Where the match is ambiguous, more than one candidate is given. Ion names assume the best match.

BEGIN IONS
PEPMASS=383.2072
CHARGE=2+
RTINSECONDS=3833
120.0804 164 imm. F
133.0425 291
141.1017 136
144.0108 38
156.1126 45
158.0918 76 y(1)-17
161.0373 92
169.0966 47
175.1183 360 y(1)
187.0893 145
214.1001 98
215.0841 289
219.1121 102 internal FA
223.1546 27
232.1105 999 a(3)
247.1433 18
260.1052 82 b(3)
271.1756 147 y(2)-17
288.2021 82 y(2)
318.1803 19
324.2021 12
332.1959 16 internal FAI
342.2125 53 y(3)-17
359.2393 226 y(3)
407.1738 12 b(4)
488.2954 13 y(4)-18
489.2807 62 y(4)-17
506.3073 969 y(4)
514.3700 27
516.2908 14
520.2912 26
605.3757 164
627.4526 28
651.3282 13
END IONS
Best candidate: AGMFAIR 0.95
Modifications: none
Precursor mass error: -0.6 ppm
Share of listed intensity explained: 69%
Order not fixed by the main ion series: A1-M3

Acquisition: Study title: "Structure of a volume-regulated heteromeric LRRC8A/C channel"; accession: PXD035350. Species in the dataset: Homo sapiens and Mus musculus. Protein cleavage by trypsin. Instrument | Orbitrap Exploris 480.